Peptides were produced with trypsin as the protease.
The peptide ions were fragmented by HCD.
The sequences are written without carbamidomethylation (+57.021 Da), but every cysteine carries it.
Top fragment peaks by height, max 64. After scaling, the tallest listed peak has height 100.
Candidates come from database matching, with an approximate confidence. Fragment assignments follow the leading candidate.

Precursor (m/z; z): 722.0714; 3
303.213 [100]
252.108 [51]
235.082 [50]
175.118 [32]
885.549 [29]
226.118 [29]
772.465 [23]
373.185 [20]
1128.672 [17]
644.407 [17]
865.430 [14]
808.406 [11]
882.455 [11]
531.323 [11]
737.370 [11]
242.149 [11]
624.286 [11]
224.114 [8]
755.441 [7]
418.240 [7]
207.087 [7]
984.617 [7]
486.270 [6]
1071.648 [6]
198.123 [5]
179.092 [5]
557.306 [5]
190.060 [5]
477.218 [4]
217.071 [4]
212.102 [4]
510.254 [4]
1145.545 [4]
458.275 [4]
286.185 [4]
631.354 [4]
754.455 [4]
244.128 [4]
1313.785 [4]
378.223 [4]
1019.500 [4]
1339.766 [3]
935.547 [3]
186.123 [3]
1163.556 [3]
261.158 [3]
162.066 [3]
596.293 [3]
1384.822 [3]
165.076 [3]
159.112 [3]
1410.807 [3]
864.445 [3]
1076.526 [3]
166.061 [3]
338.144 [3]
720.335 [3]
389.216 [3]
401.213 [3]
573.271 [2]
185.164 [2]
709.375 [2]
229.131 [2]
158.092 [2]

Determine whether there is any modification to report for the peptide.
Yes, it carries carbamylation on K9.

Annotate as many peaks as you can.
[(175.12, "y1"), (303.21, "y2"), (418.24, "y3"), (531.32, "y4"), (644.41, "y5"), (772.47, "y6"), (885.55, "y7"), (984.62, "y8"), (1071.65, "y9"), (1128.67, "y10"), (252.11, "b2"), (477.22, "b4"), (624.29, "b5"), (737.37, "b6"), (808.41, "b7"), (865.43, "b8"), (158.09, "y1-17"), (286.19, "y2-17"), (401.21, "y3-17"), (754.46, "y6-18"), (755.44, "y6-17"), (378.22, "y6-17(2+)"), (1339.77, "y12-17"), (1410.81, "y13-17"), (235.08, "b2-17"), (1019.50, "b9-17"), (510.25, "b9-17(2+)"), (1076.53, "b10-17"), (1163.56, "b11-17"), (224.11, "a2"), (596.29, "a5"), (709.38, "a6"), (198.12, "int PQ-28"), (226.12, "int PQ"), (242.15, "int LQ"), (244.13, "int DK"), (261.16, "int FL"), (373.19, "int PQF"), (389.22, "int QFL"), (486.27, "int PQFL"), (557.31, "int PQFLA")]

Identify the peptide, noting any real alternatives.
NHPQFLAGK[+43.0058]GSVLQILDKR (highly likely)

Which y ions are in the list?
y1, y2, y3, y4, y5, y6, y7, y8, y9 and y10.

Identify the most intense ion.
The peak at m/z 303.213 belongs to y2, i.e. the last 2 residues (KR), charge 1+.